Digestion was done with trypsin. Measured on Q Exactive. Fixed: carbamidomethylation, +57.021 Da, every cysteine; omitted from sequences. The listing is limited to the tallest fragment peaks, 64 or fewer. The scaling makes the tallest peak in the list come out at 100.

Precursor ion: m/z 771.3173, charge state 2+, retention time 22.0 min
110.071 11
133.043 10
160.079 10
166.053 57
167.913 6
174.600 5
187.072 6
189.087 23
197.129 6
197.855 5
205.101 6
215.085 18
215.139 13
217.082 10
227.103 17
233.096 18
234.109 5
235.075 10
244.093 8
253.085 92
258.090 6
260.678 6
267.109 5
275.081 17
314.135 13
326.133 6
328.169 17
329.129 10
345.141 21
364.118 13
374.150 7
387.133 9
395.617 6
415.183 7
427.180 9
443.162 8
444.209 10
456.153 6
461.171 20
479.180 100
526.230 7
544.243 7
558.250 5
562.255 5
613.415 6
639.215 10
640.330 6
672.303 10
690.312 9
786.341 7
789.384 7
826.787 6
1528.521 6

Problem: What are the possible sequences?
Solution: MTITDQVNCPESM[Oxidation] (prob. 99%)

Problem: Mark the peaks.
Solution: y1 = 166.05 | y2 = 253.09 | y4 = 479.18 | y5 = 639.22 | b2 = 233.10 | b5 = 562.26 | b6 = 690.31 | b7 = 789.38 | y2-CH4SO = 189.09 | y2-H2O = 235.08 | y3-H2O = 364.12 | y4-CH4SO = 415.18 | y4-H2O = 461.17 | b2-H2O = 215.09 | b3-H2O = 328.17 | b5-H2O = 544.24 | b6-H2O = 672.30 | a2 = 205.10 | internal-TI-H2O = 197.13 | internal-TI = 215.14 | internal-TD = 217.08 | internal-PE = 227.10 | internal-DQ = 244.09 | internal-CP = 258.09 | internal-NC = 275.08 | internal-PES = 314.14 | internal-TDQ = 345.14 | internal-VNC = 374.15 | internal-CPE = 387.13 | internal-TDQV = 444.21 | imm C(cam) = 133.04

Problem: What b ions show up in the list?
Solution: b2, b5, b6 and b7.

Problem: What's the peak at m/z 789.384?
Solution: The ion observed at m/z 789.384 is b7. It represents the first 7 residues (MTITDQV), charge 1+.

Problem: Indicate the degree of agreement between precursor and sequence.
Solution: Calculation gives m/z 771.3177, hence an error of -0.5 ppm.